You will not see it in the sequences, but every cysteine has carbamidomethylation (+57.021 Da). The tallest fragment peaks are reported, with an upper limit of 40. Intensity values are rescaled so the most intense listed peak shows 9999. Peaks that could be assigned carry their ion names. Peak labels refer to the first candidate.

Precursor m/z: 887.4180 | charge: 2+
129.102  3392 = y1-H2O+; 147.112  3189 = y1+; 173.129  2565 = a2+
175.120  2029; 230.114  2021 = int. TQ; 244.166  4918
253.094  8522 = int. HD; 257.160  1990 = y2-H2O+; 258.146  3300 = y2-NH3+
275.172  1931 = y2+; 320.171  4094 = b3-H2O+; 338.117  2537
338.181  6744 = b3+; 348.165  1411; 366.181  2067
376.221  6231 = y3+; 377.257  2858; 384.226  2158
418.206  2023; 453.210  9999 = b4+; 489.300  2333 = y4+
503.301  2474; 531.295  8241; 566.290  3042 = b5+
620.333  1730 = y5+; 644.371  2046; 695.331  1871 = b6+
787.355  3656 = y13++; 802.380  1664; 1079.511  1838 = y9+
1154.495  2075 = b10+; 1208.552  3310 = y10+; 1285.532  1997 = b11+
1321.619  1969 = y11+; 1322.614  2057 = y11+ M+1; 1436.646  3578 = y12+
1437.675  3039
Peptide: SIHDIENSEEMLTQK
Estimated confidence: confident
Formula: C73H120N20O29S; Share of listed intensity explained: 69%; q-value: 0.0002; Taxon: Rattus norvegicus; Neutral mass: 1772.821 Da

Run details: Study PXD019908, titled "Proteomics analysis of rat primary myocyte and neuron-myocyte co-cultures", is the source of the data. Taxon: Rattus norvegicus. Sample conditions: material: neonatal cardiomyocyte and sympathetic neuron co-culture cells; treatment: co-culture with sympathetic stellate neurons. Digestion protease: trypsin. The instrument in this experiment was Q Exactive.